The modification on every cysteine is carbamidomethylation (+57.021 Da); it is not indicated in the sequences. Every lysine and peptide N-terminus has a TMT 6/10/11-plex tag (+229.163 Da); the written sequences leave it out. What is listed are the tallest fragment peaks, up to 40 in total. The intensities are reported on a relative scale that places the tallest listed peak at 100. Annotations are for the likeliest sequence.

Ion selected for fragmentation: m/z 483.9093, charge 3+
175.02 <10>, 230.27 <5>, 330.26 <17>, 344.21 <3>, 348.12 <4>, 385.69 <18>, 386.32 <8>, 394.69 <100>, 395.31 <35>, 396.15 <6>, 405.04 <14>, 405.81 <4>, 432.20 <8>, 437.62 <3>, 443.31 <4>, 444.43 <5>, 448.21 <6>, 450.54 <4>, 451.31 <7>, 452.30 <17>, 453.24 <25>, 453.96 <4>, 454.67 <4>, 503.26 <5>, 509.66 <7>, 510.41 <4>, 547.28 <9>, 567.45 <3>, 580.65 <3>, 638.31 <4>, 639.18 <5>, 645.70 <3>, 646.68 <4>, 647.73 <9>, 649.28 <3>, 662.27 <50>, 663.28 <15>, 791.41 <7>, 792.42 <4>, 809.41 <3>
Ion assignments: 175.02 y1 +R, 503.26 y4 +QLS, 330.26 y5(2+) +R, 394.69 y6(2+) +E, 452.30 y7(2+) +D, 509.66 y8(2+) +D, 567.45 y9(2+) +D, 432.20 b2 +SD, 547.28 b3 +D, 662.27 b4 +D, 791.41 b5 +E, 638.31 b9(2+), 385.69 y6-18(2+), 663.28 b4 13C, 792.42 b5 13C
Matches:
- SDDDERQLSR | secure, 99%
Chemical formula: C54[13C]4H97N18[15N]O24; Calculated monoisotopic mass: 1448.7058 Da; Precursor mass error: +0.2 ppm; Backbone bonds with an ion: 7 of 9; Residues the ladder does not order: Q7-S9

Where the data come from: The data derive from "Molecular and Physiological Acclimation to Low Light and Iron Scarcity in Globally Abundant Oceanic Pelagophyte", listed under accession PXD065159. Material from Pelagomonas calceolata was analysed. Sample conditions: strain: CCMP1756; material: cells; medium: Aquil synthetic seawater; mixed conditions: iron replete, deplete and resupply at high and low light, day and night, plus pooled reference; fraction: 9. Digestion was done with trypsin. Spectra from LTQ Orbitrap Velos, fragmentation method CID. The fragment scans are low resolution (about ±0.5 m/z).